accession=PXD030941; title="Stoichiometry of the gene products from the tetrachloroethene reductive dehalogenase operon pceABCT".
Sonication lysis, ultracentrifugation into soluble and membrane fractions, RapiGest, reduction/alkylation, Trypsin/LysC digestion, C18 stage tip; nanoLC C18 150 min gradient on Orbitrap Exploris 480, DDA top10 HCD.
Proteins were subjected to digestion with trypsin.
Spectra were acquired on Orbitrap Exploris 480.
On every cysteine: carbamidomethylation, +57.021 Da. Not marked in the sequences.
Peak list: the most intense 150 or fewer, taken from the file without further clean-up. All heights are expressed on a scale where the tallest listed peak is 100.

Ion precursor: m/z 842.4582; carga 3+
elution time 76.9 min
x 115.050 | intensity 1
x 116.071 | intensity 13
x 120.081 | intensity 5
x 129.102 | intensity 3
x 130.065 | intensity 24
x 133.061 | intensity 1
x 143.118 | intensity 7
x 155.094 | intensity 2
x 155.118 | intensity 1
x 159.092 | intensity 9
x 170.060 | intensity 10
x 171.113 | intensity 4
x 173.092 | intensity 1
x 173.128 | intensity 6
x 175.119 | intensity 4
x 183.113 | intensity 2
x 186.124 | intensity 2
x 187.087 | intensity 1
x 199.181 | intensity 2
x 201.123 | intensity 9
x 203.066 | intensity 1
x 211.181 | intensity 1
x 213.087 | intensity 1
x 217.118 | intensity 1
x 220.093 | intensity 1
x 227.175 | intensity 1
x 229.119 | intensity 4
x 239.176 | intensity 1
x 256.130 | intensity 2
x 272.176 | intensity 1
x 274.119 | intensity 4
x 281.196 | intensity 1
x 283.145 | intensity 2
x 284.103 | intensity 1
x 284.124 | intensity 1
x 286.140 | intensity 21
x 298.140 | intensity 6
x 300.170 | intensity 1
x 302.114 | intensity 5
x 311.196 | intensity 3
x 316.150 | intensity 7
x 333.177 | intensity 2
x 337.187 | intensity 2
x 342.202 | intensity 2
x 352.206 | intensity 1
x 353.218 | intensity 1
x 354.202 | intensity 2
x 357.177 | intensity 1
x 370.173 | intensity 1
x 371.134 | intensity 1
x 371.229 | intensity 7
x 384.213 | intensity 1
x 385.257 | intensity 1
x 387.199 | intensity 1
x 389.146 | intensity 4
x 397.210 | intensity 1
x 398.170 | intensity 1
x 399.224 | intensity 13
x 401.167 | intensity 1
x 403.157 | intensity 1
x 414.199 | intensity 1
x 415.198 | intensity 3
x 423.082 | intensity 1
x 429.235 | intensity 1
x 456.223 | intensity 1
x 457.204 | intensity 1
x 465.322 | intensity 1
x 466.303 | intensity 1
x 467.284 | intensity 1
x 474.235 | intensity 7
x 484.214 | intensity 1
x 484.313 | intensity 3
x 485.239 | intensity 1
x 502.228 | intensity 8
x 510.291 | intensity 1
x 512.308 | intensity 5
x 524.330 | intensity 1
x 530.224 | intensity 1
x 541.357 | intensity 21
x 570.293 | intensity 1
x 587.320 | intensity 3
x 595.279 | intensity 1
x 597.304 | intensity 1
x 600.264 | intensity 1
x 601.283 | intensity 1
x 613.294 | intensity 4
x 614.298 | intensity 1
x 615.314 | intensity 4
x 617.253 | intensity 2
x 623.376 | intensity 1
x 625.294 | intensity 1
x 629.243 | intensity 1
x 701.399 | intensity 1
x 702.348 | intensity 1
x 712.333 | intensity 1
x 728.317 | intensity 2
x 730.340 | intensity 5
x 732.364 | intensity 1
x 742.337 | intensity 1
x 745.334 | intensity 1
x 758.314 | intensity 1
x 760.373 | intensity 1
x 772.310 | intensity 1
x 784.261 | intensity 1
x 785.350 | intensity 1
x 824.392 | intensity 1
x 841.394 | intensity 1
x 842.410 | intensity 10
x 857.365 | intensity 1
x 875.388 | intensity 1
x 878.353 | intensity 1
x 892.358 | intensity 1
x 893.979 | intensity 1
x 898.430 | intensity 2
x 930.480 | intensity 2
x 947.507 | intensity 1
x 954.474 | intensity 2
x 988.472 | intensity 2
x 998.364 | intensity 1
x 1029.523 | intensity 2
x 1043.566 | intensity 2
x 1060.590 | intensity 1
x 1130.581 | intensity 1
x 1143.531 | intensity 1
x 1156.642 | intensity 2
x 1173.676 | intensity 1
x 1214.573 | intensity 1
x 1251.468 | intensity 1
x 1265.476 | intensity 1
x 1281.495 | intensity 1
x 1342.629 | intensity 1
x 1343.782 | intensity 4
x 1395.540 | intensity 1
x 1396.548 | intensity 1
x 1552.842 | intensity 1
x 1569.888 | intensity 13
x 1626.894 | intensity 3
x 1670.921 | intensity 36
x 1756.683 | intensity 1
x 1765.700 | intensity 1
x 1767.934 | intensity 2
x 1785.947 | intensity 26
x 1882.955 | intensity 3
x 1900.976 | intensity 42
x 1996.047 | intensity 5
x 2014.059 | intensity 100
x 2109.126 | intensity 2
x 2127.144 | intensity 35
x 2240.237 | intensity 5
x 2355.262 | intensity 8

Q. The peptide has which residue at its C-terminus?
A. R (arginine).

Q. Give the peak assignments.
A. 175.119 y1 +R, 541.357 y4 +PIR, 947.507 y8, 1060.590 y9 +L, 1173.676 y10 +I, 1343.782 y12 +AV, 1569.888 y14 +PE, 1670.921 y15 +T, 1785.947 y16 +D, 1900.976 y17 +D, 2014.059 y18 +I, 2127.144 y19 +I, 2240.237 y20 +L, 2355.262 y21 +D, 171.113 b2 +GI, 286.140 b3 +D, 399.224 b4 +L, 512.308 b5 +I, 524.330 y4-NH3, 930.480 y8-NH3, 1043.566 y9-NH3, 1156.642 y10-NH3, 1552.842 y14-NH3, 1767.934 y16-H2O, 1882.955 y17-H2O, 1996.047 y18-H2O, 2109.126 y19-H2O, 143.118 a2, 371.229 a4, 484.313 a5, 173.128 int LS-CO, 183.113 int LS-H2O, 199.181 int LI-CO, 201.123 int LS, 213.087 int DP, 227.175 int LI, 229.119 int ID, 298.140 int PEA, 342.202 int IDL, 397.210 int PEAV, 510.291 int PEAVI, 623.376 int PEAVIL, 120.081 F immonium

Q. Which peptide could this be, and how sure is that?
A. GIDLIIDDTPEAVILSGFDPIRR, 99%

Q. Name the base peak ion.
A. m/z 2014.059: y18, the last 18 residues (IDDTPEAVILSGFDPIRR), charge 1+.

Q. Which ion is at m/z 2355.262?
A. It is y21 at m/z 2355.262: the last 21 residues (DLIIDDTPEAVILSGFDPIRR), charge 1+.

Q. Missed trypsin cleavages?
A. Missed cleavage count: 1; located after R22.

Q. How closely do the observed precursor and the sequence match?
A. Theory gives m/z 842.4585; the error is then -0.4 ppm.